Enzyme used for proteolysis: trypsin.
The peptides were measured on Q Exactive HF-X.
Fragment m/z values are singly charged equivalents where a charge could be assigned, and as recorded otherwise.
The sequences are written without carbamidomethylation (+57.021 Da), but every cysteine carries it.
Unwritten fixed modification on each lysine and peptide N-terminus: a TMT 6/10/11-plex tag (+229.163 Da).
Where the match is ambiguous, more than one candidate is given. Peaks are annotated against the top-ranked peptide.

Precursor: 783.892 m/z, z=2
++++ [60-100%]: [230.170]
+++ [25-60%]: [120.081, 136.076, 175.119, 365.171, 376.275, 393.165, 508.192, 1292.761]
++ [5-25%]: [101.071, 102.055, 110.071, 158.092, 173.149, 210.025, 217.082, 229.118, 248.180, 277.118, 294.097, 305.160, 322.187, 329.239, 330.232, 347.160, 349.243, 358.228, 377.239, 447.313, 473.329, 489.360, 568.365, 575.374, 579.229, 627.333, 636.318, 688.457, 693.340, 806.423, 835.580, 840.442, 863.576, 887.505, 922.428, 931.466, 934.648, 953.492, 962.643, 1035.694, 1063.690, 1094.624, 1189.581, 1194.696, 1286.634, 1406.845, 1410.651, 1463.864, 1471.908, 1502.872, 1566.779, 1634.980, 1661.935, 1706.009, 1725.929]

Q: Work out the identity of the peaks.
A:
  175.119 y1
  322.187 y2
  931.466 y7
  358.228 b1
  636.318 b3
  693.340 b4
  806.423 b5
  953.492 b6
  158.092 y1-NH3
  305.160 y2-NH3
  330.232 a1
  1566.779 p
  101.071 immonium Q
  102.055 immonium E
  120.081 immonium F
  136.076 immonium Y
  230.170 tag ion

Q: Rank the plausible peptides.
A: QYDGIFYEFR
Probability: 99%
Other contenders: none found

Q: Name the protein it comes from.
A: Protein NipSnap homolog 3A (NIPSNAP3A, Q9UFN0), residues 31 to 40.

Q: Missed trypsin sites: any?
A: The peptide contains none.

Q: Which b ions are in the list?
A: b1, b3, b4, b5 and b6.

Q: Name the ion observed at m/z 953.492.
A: The peak at m/z 953.492 belongs to b6, i.e. the first 6 residues (QYDGIF), charge 1+.